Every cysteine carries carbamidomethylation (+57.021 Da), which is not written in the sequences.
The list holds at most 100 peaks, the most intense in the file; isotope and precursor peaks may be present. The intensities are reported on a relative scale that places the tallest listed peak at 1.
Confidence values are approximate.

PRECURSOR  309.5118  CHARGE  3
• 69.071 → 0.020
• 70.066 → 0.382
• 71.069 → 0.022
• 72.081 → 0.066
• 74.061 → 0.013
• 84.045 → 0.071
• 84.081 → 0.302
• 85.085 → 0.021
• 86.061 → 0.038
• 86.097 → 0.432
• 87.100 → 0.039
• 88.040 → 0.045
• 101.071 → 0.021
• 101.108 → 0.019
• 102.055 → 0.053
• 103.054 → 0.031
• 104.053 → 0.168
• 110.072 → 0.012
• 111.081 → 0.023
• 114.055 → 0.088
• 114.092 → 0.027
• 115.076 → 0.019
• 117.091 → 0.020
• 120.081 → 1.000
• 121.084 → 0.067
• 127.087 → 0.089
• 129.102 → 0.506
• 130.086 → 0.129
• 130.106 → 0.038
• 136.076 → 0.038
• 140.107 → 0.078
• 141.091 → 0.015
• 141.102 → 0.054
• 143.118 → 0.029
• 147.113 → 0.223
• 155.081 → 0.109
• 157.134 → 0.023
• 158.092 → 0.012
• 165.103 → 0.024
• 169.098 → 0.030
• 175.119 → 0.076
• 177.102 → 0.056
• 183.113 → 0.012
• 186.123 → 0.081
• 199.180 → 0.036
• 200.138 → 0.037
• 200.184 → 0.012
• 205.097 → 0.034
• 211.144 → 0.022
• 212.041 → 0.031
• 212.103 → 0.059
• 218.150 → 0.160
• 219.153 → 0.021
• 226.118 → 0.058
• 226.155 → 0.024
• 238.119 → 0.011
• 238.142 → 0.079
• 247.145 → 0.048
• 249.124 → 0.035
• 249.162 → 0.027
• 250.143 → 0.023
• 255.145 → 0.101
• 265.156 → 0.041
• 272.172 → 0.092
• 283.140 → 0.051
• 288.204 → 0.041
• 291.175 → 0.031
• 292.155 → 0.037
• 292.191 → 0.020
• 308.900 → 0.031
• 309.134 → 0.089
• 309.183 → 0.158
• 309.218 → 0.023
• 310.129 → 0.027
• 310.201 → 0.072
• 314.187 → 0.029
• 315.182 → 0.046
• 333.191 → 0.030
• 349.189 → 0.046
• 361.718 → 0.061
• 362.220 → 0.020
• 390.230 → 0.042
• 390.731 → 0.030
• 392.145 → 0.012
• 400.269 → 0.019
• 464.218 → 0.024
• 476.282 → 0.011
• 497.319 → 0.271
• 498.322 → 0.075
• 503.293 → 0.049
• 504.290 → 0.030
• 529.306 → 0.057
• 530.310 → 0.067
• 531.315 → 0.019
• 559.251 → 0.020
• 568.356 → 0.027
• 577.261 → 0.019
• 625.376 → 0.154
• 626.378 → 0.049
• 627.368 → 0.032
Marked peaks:
120.081  immonium F
70.066  immonium P
84.081  immonium K-NH3
497.319  y4
625.376  y6
255.145  y2-NH3
272.172  y2
175.119  y1
498.322  y4 13C
121.084  immonium F 13C
361.718  y7 2+
212.103  int. GPG
226.118  int. PGA
177.102  a2
283.140  int. GPGA
626.378  y6 13C
390.230  y8 2+
205.097  b2
390.731  y8 2+ 13C
249.162  y4 2+
568.356  y5
71.069  immonium P 13C
85.085  immonium K-NH3 13C
362.220  y7 2+ 13C
101.108  immonium K
400.269  y3
158.092  y1-NH3
Rank 1: FGPGAPKPR (firm, 99%)
Modifications: none
Theoretical neutral mass: 925.5134 Da
Share of listed intensity explained: 42%
From protein: Cholesterol 24-hydroxylase (Cyp46a1, Q9WVK8)
Position in protein: 416-424
Organism: Mus musculus
Measured neutral mass: 925.514 Da
Residues whose order the peaks leave open: none

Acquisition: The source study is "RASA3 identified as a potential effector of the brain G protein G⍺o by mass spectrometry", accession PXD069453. Derived from Mus musculus. Experimental condition: material: whole brain lysate immunoprecipitate; treatment: anti-Gαo IP, GTPγS; dose: 100 µM nucleotide; extract: gel plug in-gel tryptic digest. Cleaved with trypsin. Source instrument: Q Exactive Plus.